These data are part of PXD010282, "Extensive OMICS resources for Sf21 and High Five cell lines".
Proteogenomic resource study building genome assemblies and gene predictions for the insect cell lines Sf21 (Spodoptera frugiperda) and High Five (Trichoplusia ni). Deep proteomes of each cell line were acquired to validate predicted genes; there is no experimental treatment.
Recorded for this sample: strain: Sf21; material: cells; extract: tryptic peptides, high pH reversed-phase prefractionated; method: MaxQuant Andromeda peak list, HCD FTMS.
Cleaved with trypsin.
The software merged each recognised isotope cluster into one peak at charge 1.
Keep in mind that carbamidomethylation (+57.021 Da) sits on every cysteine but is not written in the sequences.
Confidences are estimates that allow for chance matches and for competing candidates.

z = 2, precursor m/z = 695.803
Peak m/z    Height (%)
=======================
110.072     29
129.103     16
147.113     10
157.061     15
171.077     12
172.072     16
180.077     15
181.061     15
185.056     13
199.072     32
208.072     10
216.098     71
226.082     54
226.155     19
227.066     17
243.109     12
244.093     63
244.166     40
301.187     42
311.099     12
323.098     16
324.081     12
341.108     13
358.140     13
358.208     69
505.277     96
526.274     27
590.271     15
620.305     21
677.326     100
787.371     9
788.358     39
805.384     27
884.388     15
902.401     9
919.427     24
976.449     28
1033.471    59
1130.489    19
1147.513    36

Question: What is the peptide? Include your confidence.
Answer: NENGGNQGDFGGPK
Probability: 99%
Other candidates: nothing close

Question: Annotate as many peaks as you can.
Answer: 677.326 is y7, 505.277 is y5, 216.098 is a2, 358.208 is y4, 244.093 is b2, 1033.471 is y11, 226.082 is b2-H2O, 301.187 is y3, 244.166 is y2, 788.358 is y8-NH3, 1147.513 is y12, 976.449 is y10, 805.384 is y8, 919.427 is y9, 620.305 is y6, 1130.489 is y12-NH3, 226.155 is y2-H2O, 227.066 is b2-NH3, 172.072 is int. NG, 129.103 is y1-H2O, 341.108 is b3-NH3, 358.140 is b3, 243.109 is int. NQ, 147.113 is y1, 787.371 is y8-H2O, 902.401 is y9-NH3

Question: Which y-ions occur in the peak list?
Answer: y1, y2, y3, y4, y5, y6, y7, y8, y9, y10, y11 and y12.

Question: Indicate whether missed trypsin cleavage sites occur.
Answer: None were missed.

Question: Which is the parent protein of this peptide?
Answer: RNA helicase (LOC118273842, A0A9R0ENI8, Spodoptera frugiperda), residues 67 to 80.

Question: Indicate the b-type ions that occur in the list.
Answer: b2 and b3.